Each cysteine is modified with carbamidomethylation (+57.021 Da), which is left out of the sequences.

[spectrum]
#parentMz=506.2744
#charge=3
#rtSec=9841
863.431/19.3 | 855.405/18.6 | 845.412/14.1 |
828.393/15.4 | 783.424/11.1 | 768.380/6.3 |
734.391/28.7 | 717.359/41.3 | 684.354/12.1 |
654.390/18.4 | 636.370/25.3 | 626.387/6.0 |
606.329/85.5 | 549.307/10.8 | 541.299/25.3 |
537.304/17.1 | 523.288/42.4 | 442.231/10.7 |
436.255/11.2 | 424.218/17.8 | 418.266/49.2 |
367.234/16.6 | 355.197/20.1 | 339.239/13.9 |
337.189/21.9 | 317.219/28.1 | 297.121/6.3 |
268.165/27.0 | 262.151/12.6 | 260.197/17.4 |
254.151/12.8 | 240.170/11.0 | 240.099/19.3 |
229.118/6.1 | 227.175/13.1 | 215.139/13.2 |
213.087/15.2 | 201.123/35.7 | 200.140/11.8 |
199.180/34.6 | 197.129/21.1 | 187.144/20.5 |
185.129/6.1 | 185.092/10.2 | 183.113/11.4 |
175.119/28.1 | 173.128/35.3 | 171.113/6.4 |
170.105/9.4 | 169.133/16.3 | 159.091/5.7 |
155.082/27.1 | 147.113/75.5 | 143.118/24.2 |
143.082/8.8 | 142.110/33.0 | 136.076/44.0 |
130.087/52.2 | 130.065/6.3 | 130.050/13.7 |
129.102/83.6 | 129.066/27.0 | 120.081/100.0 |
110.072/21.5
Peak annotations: y1 (147.113); y2 (260.197); y3 (317.219); y4 (418.266); y5 (549.307); y6 (606.329); y7 (734.391); y8 (863.431); b2 (197.129); b3 (254.151); b4 (367.234); b6 (541.299); b8 (783.424); y1-H2O (129.102); y1-NH3 (130.087); y4-NH3++ (201.123); y7-NH3 (717.359); y8-H2O (845.412); b5-H2O (436.255); b6-H2O (523.288); b7-H2O (636.370); a2 (169.133); a4 (339.239); GI-CO internal (143.118); PG internal (155.082); GI internal (171.113); PGI internal (268.165); PGIS internal (355.197); PGISS internal (442.231)
Matches:
1. VPGISSIEQGMTGLK | firm, 98%
Formula: C65H113N17O22S
Monoisotopic mass: 1515.7967 Da
Mass error: +3.1 ppm
Share of listed intensity explained: 56%
From protein: YTH domain-containing family protein 3 (YTHDF3, Q7Z739)
Taxon: Homo sapiens
Observed mass: 1515.801 Da
Order taken from the database: V1-P2

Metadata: Sample: Homo sapiens. Sample details: material: cell line; strain: HEYA8. The proteins were cleaved with trypsin. The fragmentation method was HCD.